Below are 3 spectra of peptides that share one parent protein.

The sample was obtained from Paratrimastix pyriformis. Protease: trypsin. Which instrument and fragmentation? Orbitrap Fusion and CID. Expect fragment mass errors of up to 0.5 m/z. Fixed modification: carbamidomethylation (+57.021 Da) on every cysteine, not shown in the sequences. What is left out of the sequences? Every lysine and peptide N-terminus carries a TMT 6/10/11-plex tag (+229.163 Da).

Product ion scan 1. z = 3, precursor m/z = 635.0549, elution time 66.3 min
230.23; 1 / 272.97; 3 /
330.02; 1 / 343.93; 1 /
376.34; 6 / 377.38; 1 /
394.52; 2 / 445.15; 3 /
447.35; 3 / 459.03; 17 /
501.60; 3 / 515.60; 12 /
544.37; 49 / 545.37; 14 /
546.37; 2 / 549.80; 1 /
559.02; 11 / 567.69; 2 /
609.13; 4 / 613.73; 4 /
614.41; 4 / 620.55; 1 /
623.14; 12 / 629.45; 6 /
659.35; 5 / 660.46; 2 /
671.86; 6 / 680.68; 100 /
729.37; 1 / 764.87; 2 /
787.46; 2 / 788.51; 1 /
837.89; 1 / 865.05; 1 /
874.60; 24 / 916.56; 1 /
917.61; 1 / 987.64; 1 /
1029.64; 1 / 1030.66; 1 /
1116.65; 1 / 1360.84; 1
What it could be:
1. KVTEISQDPAK [0.99]
What each peak is: b8^2+ = 680.68, y3 = 544.37, y6 = 874.60, b4^2+ = 459.03, y3 isotope = 545.37, b5^2+ = 515.60, b7^2+ = 623.14, b6^2+ or y8^2+ = 559.02, p-H2O^3+ = 629.45, y1 = 376.34, y4 = 659.35, y2 = 447.35, y3^2+ = 272.97, y4 isotope = 660.46, b5 = 1029.64, b4 = 916.56, y7 = 987.64, y1 isotope = 377.38

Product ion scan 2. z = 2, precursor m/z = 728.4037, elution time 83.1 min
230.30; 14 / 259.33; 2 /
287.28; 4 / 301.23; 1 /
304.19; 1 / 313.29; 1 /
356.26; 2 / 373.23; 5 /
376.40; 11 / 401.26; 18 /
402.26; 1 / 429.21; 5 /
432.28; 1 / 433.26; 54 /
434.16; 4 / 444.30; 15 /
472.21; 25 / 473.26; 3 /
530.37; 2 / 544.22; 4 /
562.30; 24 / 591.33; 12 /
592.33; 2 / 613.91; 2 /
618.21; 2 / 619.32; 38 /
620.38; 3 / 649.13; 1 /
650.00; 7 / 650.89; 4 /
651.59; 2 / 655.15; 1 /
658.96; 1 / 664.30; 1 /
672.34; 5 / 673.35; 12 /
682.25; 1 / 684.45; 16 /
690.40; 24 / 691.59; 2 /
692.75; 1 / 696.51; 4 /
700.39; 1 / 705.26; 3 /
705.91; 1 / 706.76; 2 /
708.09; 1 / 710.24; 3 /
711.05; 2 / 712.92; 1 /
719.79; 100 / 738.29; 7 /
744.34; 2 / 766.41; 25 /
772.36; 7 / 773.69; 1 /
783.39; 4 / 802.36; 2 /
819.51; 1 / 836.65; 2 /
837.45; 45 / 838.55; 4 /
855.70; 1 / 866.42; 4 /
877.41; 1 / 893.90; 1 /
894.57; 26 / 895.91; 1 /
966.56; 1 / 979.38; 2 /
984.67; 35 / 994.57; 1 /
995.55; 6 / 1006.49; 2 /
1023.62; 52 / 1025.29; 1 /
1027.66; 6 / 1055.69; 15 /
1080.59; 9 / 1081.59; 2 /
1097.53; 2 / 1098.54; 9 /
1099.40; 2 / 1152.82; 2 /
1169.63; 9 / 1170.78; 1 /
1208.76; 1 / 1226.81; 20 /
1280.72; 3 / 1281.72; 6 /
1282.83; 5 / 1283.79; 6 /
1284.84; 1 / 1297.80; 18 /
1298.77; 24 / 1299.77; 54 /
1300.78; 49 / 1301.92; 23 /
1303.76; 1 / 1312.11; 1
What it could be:
1. GNAFFQEGK [0.99]
What each peak is: p-H2O^2+ = 719.79, y2 = 433.26, b7 = 1023.62, y5 = 837.45, b4 = 619.32, y6 = 984.67, b6 = 894.57, b3 = 472.21, b5 = 766.41, y3 = 562.30, y4 = 690.40, b2 = 401.26, a3 = 444.30, y7 = 1055.69, a4 = 591.33, y4-NH3 = 673.35, y1 = 376.40, y8 = 1169.63, b8 = 1080.59, a7 = 995.55, a2 = 373.23, y4-H2O = 672.34, y2 isotope = 434.16, b1 = 287.28, a6 = 866.42, y5 isotope = 838.55, b3 isotope = 473.26, b4 isotope = 620.38, y4 isotope = 691.59, b8 isotope = 1081.59, b2 isotope = 402.26, y8 isotope = 1170.78

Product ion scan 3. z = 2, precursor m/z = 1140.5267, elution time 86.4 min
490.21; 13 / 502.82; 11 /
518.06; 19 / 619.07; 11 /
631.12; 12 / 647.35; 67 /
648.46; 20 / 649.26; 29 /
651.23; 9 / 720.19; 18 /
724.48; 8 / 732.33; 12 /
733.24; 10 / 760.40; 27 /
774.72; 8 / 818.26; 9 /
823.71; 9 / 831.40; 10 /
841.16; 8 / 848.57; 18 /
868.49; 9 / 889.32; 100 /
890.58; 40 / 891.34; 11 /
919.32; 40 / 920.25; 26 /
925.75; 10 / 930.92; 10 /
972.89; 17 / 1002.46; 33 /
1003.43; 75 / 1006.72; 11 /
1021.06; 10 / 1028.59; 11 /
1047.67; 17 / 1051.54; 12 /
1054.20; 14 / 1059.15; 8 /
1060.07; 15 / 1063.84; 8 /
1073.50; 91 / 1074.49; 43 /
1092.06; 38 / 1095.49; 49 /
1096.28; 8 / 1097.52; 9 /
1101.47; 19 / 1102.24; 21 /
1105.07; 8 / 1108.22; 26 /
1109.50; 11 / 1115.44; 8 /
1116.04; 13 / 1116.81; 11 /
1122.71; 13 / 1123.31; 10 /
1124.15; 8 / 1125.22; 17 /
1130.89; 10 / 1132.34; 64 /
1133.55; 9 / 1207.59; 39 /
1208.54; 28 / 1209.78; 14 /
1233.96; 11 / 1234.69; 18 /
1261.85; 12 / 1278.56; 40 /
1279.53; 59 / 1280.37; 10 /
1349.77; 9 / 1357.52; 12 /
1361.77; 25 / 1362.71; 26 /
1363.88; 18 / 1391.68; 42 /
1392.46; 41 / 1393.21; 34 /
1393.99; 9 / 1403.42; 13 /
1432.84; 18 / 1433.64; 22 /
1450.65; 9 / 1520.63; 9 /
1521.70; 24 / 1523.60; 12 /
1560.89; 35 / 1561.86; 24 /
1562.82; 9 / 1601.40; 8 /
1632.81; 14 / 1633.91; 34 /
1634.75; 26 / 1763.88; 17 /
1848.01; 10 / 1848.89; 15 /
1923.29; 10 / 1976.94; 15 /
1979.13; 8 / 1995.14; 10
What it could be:
1. GACELELACQAQASEEER [0.99]
What each peak is: b6 = 889.32, b8 = 1073.50, b4 = 647.35, p-NH3^2+ = 1132.34, b8 isotope = 1074.49, y12 = 1391.68, y11 = 1278.56, y8 = 919.32, y10 = 1207.59, b12 = 1560.89, y14 = 1633.91, b7 = 1002.46, y5 = 649.26, y10 isotope = 1208.54, b5 = 760.40, y14 isotope = 1634.75, b10 isotope = 1362.71, y8 isotope = 920.25, b10 = 1361.77, b12 isotope = 1561.86, b4 isotope = 648.46, b3 = 518.06, y6 = 720.19, y7 = 848.57, b11 = 1432.84, y9 = 1047.67, b16 = 1976.94, a3 = 490.21, a5 = 732.33, b15 = 1848.01, y7-NH3 = 831.40, y13 = 1520.63

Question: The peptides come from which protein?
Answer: Hsp70-Hsp90 organizing protein 2 (PAPYR_10873, A0ABQ8U510).

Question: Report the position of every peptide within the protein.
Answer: KVTEISQDPAK (333-343), GACELELACQAQASEEER (486-503), GNAFFQEGK (599-607).

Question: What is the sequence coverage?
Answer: Residue count: 38 covered of 780 total (5%).